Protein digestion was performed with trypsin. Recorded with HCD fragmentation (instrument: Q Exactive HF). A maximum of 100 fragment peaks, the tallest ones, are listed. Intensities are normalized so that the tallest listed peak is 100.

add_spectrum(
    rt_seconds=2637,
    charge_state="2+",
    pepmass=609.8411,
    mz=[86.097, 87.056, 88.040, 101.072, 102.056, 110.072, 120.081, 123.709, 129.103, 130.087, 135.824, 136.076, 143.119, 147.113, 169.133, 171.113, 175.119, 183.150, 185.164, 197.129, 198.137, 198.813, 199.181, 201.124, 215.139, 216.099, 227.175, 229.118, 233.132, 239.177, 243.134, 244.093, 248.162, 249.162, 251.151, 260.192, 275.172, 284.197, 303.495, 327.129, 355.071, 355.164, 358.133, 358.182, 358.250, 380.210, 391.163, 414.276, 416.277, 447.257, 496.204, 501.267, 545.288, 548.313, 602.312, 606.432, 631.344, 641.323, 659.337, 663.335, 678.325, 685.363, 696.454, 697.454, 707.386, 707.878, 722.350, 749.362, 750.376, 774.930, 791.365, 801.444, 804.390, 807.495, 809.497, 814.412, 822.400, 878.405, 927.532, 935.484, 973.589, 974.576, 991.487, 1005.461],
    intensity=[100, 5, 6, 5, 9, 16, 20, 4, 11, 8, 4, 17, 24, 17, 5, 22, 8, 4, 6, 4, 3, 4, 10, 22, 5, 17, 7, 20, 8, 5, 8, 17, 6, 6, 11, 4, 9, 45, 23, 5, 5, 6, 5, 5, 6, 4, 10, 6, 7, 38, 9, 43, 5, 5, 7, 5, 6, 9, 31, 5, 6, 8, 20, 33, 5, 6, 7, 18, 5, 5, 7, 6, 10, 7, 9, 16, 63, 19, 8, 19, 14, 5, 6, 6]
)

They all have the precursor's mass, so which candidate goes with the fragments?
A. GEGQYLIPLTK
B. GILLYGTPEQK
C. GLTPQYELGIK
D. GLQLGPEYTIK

Result: B, GILLYGTPEQK.

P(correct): 0.99
Fragment annotation: 147.113 [y1], 275.172 [y2], 501.267 [y4], 602.312 [y5], 659.337 [y6], 822.400 [y7], 935.484 [y8], 171.113 [b2], 284.197 [b3], 129.103 [y1-H2O], 130.087 [y1-NH3], 641.323 [y6-H2O], 804.390 [y7-H2O], 143.119 [a2], 199.181 [IL-CO internal], 227.175 [IL internal], 355.164 [PEQ internal], 447.257 [LLYG internal], 86.097 [imm(L/I)], 101.072 [imm(Q)], 102.056 [imm(E)], 136.076 [imm(Y)]
Likely also present: DLLEAQDM(ox)IR [z=2] - 175.119 [y1], 229.118 [b2], 678.325 [y5], 749.362 [y6], 878.405 [y7], 991.487 [y8]